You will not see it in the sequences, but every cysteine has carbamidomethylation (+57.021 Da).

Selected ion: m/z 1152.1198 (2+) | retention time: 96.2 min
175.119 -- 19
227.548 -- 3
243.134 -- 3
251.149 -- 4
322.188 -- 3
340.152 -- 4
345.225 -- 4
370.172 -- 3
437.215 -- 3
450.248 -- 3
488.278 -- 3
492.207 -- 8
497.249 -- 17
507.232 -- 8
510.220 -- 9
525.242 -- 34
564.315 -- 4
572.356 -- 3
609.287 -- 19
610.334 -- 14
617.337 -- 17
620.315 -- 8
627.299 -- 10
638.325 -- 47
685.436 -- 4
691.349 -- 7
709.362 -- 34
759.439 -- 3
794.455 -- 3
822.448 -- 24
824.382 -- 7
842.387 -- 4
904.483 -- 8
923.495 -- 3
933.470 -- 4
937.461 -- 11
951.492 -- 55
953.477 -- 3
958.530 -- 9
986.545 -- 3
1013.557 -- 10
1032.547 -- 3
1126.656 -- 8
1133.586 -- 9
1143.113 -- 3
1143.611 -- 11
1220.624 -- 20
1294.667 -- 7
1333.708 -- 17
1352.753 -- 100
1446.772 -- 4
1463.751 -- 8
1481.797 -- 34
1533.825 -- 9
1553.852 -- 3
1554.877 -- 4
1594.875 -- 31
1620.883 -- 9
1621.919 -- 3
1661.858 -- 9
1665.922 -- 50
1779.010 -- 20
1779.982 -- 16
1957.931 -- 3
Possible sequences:
#1 TSAGAHLALEPELAQEIVQAVR: 99%
Chemical formula: C100H167N29O33
Calculated mass: 2302.2281 Da
Explained intensity: 69%
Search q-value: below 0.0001
Protein's organism: Myxococcus xanthus
Assignments:
175.119 -- 19 y1
227.548 -- 3 ?
243.134 -- 3 internal LE
251.149 -- 4 internal HL
322.188 -- 3 internal AHL
340.152 -- 4 ?
345.225 -- 4 y3
370.172 -- 3 b5-18
437.215 -- 3 ?
450.248 -- 3 ?
488.278 -- 3 ?
492.207 -- 8 ?
497.249 -- 17 a6
507.232 -- 8 b6-18
510.220 -- 9 ?
525.242 -- 34 b6
564.315 -- 4 ?
572.356 -- 3 y5
609.287 -- 19 ?
610.334 -- 14 a7
617.337 -- 17 ?
620.315 -- 8 b7-18
627.299 -- 10 ?
638.325 -- 47 b7
685.436 -- 4 y6
691.349 -- 7 b8-18
709.362 -- 34 b8
759.439 -- 3 ?
794.455 -- 3 a9
822.448 -- 24 b9
824.382 -- 7 ?
842.387 -- 4 ?
904.483 -- 8 ?
923.495 -- 3 a10
933.470 -- 4 b10-18
937.461 -- 11 ?
951.492 -- 55 b10
953.477 -- 3 ?
958.530 -- 9 y17^2
986.545 -- 3 ?
1013.557 -- 10 ?
1032.547 -- 3 ?
1126.656 -- 8 y10
1133.586 -- 9 ?
1143.113 -- 3 precursor-18^2
1143.611 -- 11 precursor-17^2
1220.624 -- 20 ?
1294.667 -- 7 ?
1333.708 -- 17 ?
1352.753 -- 100 y12
1446.772 -- 4 ?
1463.751 -- 8 ?
1481.797 -- 34 y13
1533.825 -- 9 ?
1553.852 -- 3 ?
1554.877 -- 4 ?
1594.875 -- 31 y14
1620.883 -- 9 ?
1621.919 -- 3 ?
1661.858 -- 9 ?
1665.922 -- 50 y15
1779.010 -- 20 y16
1779.982 -- 16 ?
1957.931 -- 3 ?

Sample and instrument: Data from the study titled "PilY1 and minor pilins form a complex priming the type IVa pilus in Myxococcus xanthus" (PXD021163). Taxon: Myxococcus xanthus DK 1622. Conditions of this sample: strain: DK1622 derivative. Digested with trypsin. Measured on Q Exactive.